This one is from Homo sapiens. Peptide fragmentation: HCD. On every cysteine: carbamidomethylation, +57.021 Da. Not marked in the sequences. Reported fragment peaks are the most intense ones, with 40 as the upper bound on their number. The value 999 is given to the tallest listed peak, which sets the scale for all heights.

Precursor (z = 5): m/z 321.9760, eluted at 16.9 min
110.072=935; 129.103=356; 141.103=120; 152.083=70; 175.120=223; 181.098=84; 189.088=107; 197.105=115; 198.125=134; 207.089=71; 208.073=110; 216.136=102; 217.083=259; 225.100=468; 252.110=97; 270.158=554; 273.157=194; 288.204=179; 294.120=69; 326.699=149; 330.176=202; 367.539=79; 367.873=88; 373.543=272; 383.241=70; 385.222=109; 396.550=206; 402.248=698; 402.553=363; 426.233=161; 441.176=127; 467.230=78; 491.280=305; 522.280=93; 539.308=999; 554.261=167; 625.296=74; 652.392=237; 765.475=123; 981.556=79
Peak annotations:
539.308 y4
110.072 H immonium
402.248 y3
270.158 y4^2
225.100 internal SH
402.553 y10^3
491.280 y8^2
373.543 y9^3
217.083 internal SE
652.392 y5
175.120 y1
330.176 b4
273.157 b3
288.204 y2
426.233 y11^3
326.699 y5^2
198.125 b2-H2O
441.176 internal SHSE
765.475 y6
197.105 internal SH-CO
385.222 y3-NH3
189.088 internal SE-CO
216.136 b2
252.110 internal HN
522.280 y4-NH3
981.556 y8
467.230 internal HSEL
207.089 internal SH-H2O
383.241 y6^2
Proposed peptide: KSGGASHSELIHNLR (0.99)
Monoisotopic mass: 1604.8383 Da
Explained intensity: 84%
Stretches of unproven order: K1-S2, S8-E9